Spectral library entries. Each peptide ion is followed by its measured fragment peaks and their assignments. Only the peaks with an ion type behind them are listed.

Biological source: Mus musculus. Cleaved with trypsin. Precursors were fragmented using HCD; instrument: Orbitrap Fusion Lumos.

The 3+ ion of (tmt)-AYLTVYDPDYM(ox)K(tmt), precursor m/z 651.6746
* 678.4021[100] (b4)
* 660.3917[61] (b4-H2O)
* 577.3548[54] (b3)
* 136.0756[54] (immonium Y)
* 464.2706[52] (b2)
* 834.4552[50] (y5-CH4SO)
* 622.3760[45] (y3-CH4SO)
* 777.4703[44] (b5)
* 376.2758[43] (y1)
* 459.3130[42] (y2-CH4SO)
* 1055.5597[38] (b7)
* 737.4030[34] (y4-CH4SO)
* 230.1701[29] (whole tag)
* 213.0870[28] (int(DP))
* 301.2073[25] (b1)
* 523.3112[25] (y2)
* 686.3742[22] (y3)
* 759.4598[22] (b5-H2O)
* 449.7309[19] (y5++)
* 801.4011[17] (y4)
* 898.4529[17] (y5)
* 185.0919[13] (int(DP-CO))
* 549.3602[11] (a3)
* 749.4758[11] (a5)
* 273.2124[10] (a1)
* 436.2757[9] (a2)
* 940.5328[9] (b6)
* 328.1140[7] (int(DPD))
* 279.0977[7] (int(YD))
* 376.1503[6] (int(YDP))
* 949.4820[6] (y6-CH4SO)
* 251.1026[5] (int(YD-CO))
* 173.1284[5] (int(TV-CO))
* 417.7317[5] (y5-CH4SO++)
* 311.6918[4] (y3-CH4SO++)
* 343.6910[4] (y3++)
* 912.5388[4] (a6)
* 1267.6388[4] (b9)
* 783.3915[3] (y4-H2O)
* 201.1233[3] (int(TV))
* 440.7256[3] (y5-H2O++)
* 1037.5509[3] (b7-H2O)
* 1013.4806[2] (y6)
* 378.1660[2] (int(VYD))
Assignment confidence: almost certain

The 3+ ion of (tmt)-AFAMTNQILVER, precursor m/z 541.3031
* 519.3128[100] (b3)
* 516.3142[70] (y4)
* 650.3531[55] (b4)
* 448.2760[38] (b2)
* 629.3979[33] (y5)
* 403.2302[22] (y3)
* 175.1189[21] (y1)
* 751.4007[19] (b5)
* 301.2074[13] (b1)
* 733.3903[13] (b5-H2O)
* 491.3182[12] (a3)
* 865.4430[12] (b6)
* 757.4563[11] (y6)
* 871.4989[10] (y7)
* 740.4298[10] (y6-NH3)
* 622.3584[9] (a4)
* 304.1616[8] (y2)
* 993.5012[7] (b7)
* 287.1352[7] (y2-NH3)
* 976.4747[6] (b7-NH3)
* 420.2809[6] (a2)
* 230.1702[5] (whole tag)
* 216.0979[5] (int(TN))
* 386.2035[4] (y3-NH3)
* 185.1648[4] (int(LV-CO))
* 854.4708[4] (y7-NH3)
* 723.4059[4] (a5)
* 243.1087[4] (int(NQ))
* 972.5461[4] (y8)
* 837.4476[4] (a6)
* 273.2125[4] (a1)
* 847.4324[3] (b6-H2O)
* 229.1182[3] (int(VE))
* 227.1754[3] (int(IL))
* 213.1598[3] (int(LV))
* 499.2878[3] (y4-NH3)
* 158.0924[3] (y1-NH3)
* 965.5062[2] (a7)
* 955.5192[2] (y8-NH3)
* 198.0874[2] (int(TN-H2O))
* 199.1804[2] (int(IL-CO))
* 739.4460[2] (y6-H2O)
* 370.2267[2] (y6-H2O++)
* 201.1234[2] (int(VE-CO))
* 356.1930[2] (int(NQI))
Assignment confidence: almost certain

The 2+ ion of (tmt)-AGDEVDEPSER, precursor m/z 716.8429
* 816.3931[100] (b6)
* 617.2889[86] (y5)
* 488.2464[79] (y4)
* 945.4361[43] (b7)
* 473.2556[35] (b3)
* 602.2978[32] (b4)
* 175.1188[31] (y1)
* 960.4250[30] (y8)
* 230.1701[24] (whole tag)
* 701.3661[18] (b5)
* 1132.4757[16] (y10)
* 471.2195[15] (y4-NH3)
* 917.4422[10] (a7)
* 599.2784[9] (y5-H2O)
* 831.3822[7] (y7)
* 301.2077[6] (b1)
* 1258.5642[6] (b10)
* 470.2363[6] (y4-H2O)
* 273.2122[5] (a1)
* 287.1355[4] (y2-NH3)
Assignment confidence: almost certain

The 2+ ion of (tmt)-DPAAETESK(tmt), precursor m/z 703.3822
* 1061.5669[100] (y8)
* 345.1972[77] (b1)
* 230.1700[36] (whole tag)
* 463.3078[23] (y2)
* 693.3979[22] (y4)
* 893.4771[19] (y6)
* 713.3668[15] (b5)
* 822.4406[13] (y5)
* 943.4565[12] (b7)
* 584.3244[12] (b4)
* 376.2758[11] (y1)
* 513.2870[10] (b3)
* 592.3503[10] (y3)
* 964.5143[10] (y7)
* 694.3774[7] (precursor-H2O++)
* 485.2922[6] (a3)
* 1043.5570[6] (y8-H2O)
* 814.4137[6] (b6)
* 442.2501[5] (b2)
* 556.3290[5] (a4)
* 1030.4883[4] (b8)
* 685.3716[4] (a5)
* 240.1339[4] (int(PAA))
* 915.4606[3] (a7)
* 369.1769[3] (int(PAAE))
* 804.4310[3] (y5-H2O)
* 169.0971[3] (int(PA))
* 531.2881[3] (y8++)
* 141.1021[2] (int(PA-CO))
* 796.4022[2] (b6-H2O)
* 786.4203[2] (a6)
* 675.3874[2] (y4-H2O)
* 925.4469[2] (b7-H2O)
* 599.2677[2] (int(PAAETE))
* 875.4671[1] (y6-H2O)
* 574.3401[1] (y3-H2O)
Assignment confidence: almost certain